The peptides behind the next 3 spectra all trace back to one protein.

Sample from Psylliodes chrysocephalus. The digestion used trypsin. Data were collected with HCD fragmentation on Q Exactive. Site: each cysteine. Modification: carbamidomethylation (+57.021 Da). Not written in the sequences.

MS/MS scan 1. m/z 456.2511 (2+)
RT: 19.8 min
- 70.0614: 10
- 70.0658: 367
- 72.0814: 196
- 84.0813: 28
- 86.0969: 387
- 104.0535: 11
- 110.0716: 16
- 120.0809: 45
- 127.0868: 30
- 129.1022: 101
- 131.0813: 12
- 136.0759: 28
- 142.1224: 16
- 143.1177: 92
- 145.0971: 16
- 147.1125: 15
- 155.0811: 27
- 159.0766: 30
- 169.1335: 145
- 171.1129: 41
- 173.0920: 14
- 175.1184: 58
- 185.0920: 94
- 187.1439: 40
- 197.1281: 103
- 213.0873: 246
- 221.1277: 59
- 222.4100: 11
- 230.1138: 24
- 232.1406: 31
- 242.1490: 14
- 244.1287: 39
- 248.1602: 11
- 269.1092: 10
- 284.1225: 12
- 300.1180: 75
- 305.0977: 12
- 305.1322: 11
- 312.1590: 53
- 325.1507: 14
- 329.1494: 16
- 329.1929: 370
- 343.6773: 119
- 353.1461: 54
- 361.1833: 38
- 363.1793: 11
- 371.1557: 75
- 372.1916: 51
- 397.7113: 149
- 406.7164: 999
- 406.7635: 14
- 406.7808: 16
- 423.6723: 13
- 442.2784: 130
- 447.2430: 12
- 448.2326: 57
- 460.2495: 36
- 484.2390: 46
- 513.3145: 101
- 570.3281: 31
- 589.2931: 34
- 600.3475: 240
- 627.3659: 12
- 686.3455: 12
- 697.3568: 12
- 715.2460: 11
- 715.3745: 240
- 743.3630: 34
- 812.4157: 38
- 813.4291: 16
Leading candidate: VPDSAIPGR
Conf.: near certain, 99%
What each peak is:
70.0658  immonium P
72.0814  immonium V
86.0969  immonium L/I
127.0868  int. PG-CO
131.0813  int. SA-CO
155.0811  int. PG
159.0766  int. SA
169.1335  a2
175.1184  y1
185.0920  int. PD-CO
197.1281  b2
213.0873  int. PD
232.1406  y2
300.1180  int. PDS
312.1590  b3
329.1929  y3
371.1557  int. PDSA
397.7113  y8-H2O++
406.7164  y8++
442.2784  y4
447.2430  precursor-H2O++
484.2390  int. PDSAI
513.3145  y5
600.3475  y6
697.3568  y7-H2O
715.3745  y7

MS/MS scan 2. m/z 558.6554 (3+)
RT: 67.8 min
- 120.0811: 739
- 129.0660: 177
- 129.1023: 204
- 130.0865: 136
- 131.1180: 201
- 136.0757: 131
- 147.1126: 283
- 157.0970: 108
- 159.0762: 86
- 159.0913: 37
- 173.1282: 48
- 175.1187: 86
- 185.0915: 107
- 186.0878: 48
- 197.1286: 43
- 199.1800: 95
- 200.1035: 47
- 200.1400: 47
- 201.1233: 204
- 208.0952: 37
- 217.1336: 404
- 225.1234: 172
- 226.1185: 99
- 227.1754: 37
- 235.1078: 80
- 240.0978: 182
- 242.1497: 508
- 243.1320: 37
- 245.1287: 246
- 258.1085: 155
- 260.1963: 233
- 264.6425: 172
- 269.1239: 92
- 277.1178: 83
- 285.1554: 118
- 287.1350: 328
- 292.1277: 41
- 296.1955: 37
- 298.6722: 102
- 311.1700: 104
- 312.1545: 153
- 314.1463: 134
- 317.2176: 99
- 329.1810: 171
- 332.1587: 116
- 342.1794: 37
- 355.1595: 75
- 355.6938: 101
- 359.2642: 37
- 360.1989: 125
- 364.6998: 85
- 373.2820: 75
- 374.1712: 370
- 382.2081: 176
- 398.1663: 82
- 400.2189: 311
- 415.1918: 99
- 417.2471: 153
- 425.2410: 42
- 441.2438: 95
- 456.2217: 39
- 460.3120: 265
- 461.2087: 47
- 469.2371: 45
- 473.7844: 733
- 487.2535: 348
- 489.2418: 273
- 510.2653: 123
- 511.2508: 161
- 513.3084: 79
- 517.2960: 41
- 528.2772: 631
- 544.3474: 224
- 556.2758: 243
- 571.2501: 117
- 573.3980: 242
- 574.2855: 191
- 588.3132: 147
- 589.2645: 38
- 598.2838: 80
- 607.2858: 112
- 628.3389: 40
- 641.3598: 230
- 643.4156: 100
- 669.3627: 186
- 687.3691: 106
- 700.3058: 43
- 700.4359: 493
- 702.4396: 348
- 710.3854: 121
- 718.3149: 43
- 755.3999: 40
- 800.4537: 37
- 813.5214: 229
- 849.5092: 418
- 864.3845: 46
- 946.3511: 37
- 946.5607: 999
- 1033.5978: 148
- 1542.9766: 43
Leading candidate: LQSAQISPFELSIIK
Conf.: near certain, 99%
What each peak is:
120.0811  immonium F
129.1023  y1-H2O
130.0865  y1-NH3
147.1126  y1
157.0970  int. SP-CO
159.0762  int. SA
173.1282  int. IS-CO
185.0915  int. SP
199.1800  int. II-CO
200.1035  int. AQ
201.1233  int. IS
217.1336  int. PF-CO
225.1234  b2-NH3
227.1754  int. II
242.1497  b2
243.1320  int. EL
245.1287  int. PF
260.1963  y2
269.1239  int. QSA-H2O
277.1178  int. FE
287.1350  int. QSA
311.1700  b3-H2O
312.1545  b3-NH3
329.1810  b3
332.1587  int. SPF
373.2820  y3
374.1712  int. PFE
382.2081  b4-H2O
400.2189  b4
415.1918  int. QSAQ
460.3120  y4
473.7844  y8++
487.2535  int. PFEL
510.2653  b5-H2O
511.2508  b5-NH3
517.2960  y9++
528.2772  b5
573.3980  y5
574.2855  int. PFELS
641.3598  b6
687.3691  int. PFELSI
702.4396  y6
710.3854  b7-H2O
849.5092  y7
946.5607  y8
1033.5978  y9

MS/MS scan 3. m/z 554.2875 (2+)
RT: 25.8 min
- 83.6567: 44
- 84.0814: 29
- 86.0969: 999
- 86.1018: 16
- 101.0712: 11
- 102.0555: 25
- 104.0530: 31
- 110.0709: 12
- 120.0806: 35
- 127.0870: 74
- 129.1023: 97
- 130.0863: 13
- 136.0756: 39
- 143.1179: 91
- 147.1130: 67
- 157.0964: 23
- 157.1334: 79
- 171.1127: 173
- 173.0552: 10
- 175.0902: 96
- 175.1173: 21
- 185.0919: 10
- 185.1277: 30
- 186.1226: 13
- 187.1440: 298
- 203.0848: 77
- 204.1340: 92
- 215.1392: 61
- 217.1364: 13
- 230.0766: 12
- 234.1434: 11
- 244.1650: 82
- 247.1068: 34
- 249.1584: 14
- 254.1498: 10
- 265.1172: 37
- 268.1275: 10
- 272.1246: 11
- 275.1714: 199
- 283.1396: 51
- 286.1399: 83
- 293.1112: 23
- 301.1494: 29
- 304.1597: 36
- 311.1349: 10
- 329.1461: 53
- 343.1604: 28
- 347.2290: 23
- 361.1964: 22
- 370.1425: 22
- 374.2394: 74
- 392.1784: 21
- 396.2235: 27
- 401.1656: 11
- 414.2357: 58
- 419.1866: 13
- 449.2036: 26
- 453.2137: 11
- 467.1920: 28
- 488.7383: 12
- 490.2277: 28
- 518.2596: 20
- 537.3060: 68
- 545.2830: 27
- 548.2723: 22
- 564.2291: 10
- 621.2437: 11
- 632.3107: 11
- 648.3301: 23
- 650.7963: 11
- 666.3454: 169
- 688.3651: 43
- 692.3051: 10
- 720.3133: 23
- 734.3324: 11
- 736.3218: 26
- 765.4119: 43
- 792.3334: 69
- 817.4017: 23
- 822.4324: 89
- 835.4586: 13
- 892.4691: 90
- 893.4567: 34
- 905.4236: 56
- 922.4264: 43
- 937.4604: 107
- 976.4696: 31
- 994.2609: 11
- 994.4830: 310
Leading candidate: IGDGVEYVAGK
Conf.: near certain, 99%
What each peak is:
84.0814  immonium K-NH3
86.0969  immonium L/I
102.0555  immonium E
129.1023  y1-H2O
130.0863  y1-NH3
136.0756  immonium Y
143.1179  a2
147.1130  y1
157.0964  int. GV
171.1127  b2
173.0552  int. GD
186.1226  y2-H2O
204.1340  y2
230.0766  int. GDG
265.1172  int. EY-CO
268.1275  b3-H2O
272.1246  int. DGV
275.1714  y3
286.1399  b3
293.1112  int. EY
329.1461  int. GDGV
343.1604  b4
374.2394  y4
392.1784  int. VEY
401.1656  int. DGVE
449.2036  int. GVEY
488.7383  y10-H2O++
537.3060  y5
545.2830  precursor-H2O++
648.3301  y6-H2O
666.3454  y6
734.3324  b7
765.4119  y7
822.4324  y8
937.4604  y9
976.4696  y10-H2O
994.4830  y10

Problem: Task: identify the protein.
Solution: Apolipoprotein D (PSYICH_LOCUS15107, A0A9P0D6Y8).

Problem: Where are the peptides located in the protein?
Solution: VPDSAIPGR (100-108), LQSAQISPFELSIIK (171-185), IGDGVEYVAGK (222-232).

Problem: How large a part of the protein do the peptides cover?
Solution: 35 of 263 residues, which is 13%.